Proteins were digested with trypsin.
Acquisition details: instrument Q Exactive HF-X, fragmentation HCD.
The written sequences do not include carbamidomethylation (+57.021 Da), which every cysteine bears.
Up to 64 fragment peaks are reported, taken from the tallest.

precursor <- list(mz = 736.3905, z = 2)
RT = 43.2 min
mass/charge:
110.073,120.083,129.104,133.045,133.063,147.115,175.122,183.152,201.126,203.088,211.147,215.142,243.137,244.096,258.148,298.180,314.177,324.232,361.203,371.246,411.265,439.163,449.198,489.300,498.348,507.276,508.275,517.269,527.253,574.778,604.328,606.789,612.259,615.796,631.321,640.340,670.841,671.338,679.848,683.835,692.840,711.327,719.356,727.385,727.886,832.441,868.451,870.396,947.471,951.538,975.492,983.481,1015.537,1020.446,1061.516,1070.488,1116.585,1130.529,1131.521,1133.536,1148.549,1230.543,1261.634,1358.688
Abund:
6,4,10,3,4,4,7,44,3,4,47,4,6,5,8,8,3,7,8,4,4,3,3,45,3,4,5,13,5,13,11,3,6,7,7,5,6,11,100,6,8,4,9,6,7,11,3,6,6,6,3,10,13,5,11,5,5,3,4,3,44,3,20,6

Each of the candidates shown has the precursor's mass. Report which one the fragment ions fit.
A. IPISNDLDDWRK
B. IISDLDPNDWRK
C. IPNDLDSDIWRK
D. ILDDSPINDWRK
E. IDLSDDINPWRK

Answer A: IPISNDLDDWRK. Ion types: b and y; matched: 19 for A, 7 for B, 9 for C, 9 for D and 5 for E.

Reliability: 99%
Identified fragments: 129.104: y1-H2O+ | 147.115: y1+ | 183.152: a2+ | 201.126: int(IS) | 211.147: b2+ | 298.180: int(PIS) | 324.232: b3+ | 411.265: b4+ | 489.300: y3+ | 527.253: int(PISND) | 574.778: y9++ | 604.328: y4+ | 631.321: y10++ | 640.340: b6+ | 670.841: y11-H2O++ | 671.338: y11-NH3++ | 679.848: y11++ | 719.356: y5+ | 727.385: prec-H2O++ | 727.886: prec-H2O++ isotope | 832.441: y6+ | 868.451: b8+ | 947.471: y7+ | 983.481: b9+ | 1061.516: y8+ | 1130.529: y9-H2O+ | 1131.521: y9-NH3+ | 1148.549: y9+ | 1261.634: y10+ | 1358.688: y11+